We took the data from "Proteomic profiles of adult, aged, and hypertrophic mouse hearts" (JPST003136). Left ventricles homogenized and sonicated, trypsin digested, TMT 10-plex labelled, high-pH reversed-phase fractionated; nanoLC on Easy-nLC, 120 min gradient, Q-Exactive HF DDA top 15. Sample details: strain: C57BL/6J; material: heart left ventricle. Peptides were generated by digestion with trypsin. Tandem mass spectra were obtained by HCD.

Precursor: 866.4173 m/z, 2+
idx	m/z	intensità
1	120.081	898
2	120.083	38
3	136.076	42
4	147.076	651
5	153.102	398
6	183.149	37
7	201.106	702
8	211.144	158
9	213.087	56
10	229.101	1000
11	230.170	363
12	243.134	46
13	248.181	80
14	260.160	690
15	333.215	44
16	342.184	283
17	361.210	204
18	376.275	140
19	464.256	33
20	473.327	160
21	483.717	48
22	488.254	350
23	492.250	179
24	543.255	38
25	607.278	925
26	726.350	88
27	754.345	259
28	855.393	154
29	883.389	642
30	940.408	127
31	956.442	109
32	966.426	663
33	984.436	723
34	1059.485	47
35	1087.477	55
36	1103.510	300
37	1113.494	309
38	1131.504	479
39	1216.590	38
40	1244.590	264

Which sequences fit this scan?
[TMT6plex]-MMDFETFLPMLQ [99%]

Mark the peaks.
Imm-F 120.081, y1 147.076, internal-LP-CO 183.149, internal-PM-CO 201.106, internal-LP 211.144, internal-PM 229.101, whole tag 230.170, y2-NH3 243.134, y2 260.160, a1 333.215, internal-LPM 342.184, b1 361.210, a2 464.256, y4 488.254, b2 492.250, b3 607.278, a4 726.350, b4 754.345, a5 855.393, b5 883.389, a6 956.442, b6-H2O 966.426, b6 984.436, a7 1103.510, b7-H2O 1113.494, b7 1131.504, a8 1216.590, b8 1244.590

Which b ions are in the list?
b1, b2, b3, b4, b5, b6, b7 and b8.

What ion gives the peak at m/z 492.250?
m/z 492.250 represents b2, namely the first 2 residues (MM), charge 1+.

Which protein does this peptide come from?
Myosin light chain 3 (Myl3, P09542), residues 117 to 128.